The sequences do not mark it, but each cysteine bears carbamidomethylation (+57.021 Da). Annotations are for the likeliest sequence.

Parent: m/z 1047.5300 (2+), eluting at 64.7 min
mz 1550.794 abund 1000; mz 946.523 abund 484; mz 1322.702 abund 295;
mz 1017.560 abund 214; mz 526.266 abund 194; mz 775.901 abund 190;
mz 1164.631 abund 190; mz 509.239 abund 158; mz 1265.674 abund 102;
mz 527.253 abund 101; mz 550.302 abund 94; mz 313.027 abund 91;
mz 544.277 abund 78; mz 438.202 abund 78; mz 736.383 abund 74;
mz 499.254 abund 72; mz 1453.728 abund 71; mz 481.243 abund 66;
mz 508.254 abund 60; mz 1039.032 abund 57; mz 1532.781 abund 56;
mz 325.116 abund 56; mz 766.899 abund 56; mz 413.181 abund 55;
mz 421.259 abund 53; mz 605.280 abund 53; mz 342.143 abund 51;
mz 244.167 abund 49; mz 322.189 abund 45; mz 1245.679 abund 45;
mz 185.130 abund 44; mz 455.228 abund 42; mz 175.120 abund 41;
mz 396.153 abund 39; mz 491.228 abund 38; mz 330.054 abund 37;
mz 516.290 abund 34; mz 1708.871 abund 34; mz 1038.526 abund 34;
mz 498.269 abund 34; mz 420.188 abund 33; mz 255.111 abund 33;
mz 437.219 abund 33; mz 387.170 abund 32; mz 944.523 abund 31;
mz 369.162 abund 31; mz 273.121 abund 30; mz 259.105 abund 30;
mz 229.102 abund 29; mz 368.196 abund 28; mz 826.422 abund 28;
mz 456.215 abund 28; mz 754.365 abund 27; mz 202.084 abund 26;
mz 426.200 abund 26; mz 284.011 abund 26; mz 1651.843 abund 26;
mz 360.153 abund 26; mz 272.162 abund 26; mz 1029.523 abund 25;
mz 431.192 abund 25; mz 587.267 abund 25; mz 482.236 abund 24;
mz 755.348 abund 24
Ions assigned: 175.120 is y1, 185.130 is b2, 202.084 is SN internal, 229.102 is PM internal, 244.167 is a3, 255.111 is ASN-H2O internal, 259.105 is SNG internal, 272.162 is b3, 273.121 is ASN internal, 322.189 is y2, 360.153 is SNGT internal, 368.196 is b4-H2O, 387.170 is GTPM internal, 421.259 is y3, 426.200 is b5-NH3, 526.266 is b6-H2O, 527.253 is b6-NH3, 544.277 is b6, 550.302 is y4, 605.280 is PMGTFA internal, 736.383 is y5, 754.365 is b8-H2O, 755.348 is b8-NH3, 766.899 is y13-H2O^2+, 775.901 is y13^2+, 826.422 is y14^2+, 946.523 is y7, 1017.560 is y8, 1038.526 is precursor-H2O^2+, 1039.032 is precursor-H2O^2+ isotope, 1164.631 is y9, 1265.674 is y10, 1322.702 is y11, 1453.728 is y12, 1532.781 is y13-H2O, 1550.794 is y13, 1651.843 is y14, 1708.871 is y15
Sequence: LASNGTPMGTFAPLWEVFR
Confidence: fairly high
Modified residues: none; Chemical formula: C97H144N24O26S; Monoisotopic mass: 2093.0404 Da; Matched intensity: 76%; Bonds covered: 16 of 18; Protein's organism: Homo sapiens; Observed mass: 2093.045 Da; Residues whose order the peaks leave open: L1-A2, P13-L14

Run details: Species sampled: Homo sapiens. Protease: trypsin. Acquired with HCD fragmentation.